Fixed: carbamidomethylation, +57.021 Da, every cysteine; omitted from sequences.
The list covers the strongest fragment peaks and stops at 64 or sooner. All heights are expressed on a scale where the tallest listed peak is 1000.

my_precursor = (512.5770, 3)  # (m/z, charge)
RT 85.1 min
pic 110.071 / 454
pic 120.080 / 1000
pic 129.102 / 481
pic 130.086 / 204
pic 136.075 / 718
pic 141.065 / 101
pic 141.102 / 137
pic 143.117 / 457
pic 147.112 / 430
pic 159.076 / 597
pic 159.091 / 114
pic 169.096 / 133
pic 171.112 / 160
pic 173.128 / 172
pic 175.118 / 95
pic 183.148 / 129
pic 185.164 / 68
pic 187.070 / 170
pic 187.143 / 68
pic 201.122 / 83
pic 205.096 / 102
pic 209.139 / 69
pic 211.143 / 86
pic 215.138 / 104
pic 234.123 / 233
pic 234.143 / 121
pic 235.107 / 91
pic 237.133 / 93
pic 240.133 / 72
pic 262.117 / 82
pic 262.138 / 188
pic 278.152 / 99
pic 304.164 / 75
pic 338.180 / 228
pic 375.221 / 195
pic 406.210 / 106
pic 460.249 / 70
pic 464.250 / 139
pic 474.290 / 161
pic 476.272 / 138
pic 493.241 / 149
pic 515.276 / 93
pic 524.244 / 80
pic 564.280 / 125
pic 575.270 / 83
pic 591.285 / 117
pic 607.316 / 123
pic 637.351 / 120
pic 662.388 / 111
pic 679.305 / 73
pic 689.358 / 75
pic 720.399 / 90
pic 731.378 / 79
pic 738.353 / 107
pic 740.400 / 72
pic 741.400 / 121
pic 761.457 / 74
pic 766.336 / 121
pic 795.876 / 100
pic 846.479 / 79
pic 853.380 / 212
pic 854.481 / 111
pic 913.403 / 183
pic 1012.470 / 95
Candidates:
- DASLHVFSDASGAMK (prob. 99%)
Modifications: none
Explained intensity: 43%
From protein: Scinderin like a (scinla, A0A671V110)
Position in protein: 239-253
Taxon: Sparus aurata
Measured neutral mass: 1534.709 Da
Identified fragments:
mz,ion
110.07,immonium H
120.08,immonium F
129.10,y(1)-H2O
130.09,y(1)-NH3
147.11,y(1)
159.08,a(2)
187.07,b(2)
278.15,y(2)
338.18,int. SLH
406.21,y(4)
493.24,y(5)
524.24,b(5)
564.28,y(6)
575.27,y(11)++
679.31,y(7)
766.34,y(8)
913.40,y(9)
1012.47,y(10)

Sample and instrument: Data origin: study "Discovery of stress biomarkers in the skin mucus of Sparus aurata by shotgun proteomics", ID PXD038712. The sample was obtained from Sparus aurata. Sample details: material: skin mucus; treatment: hypoxia. Proteolysis: trypsin. Data acquired on Q Exactive.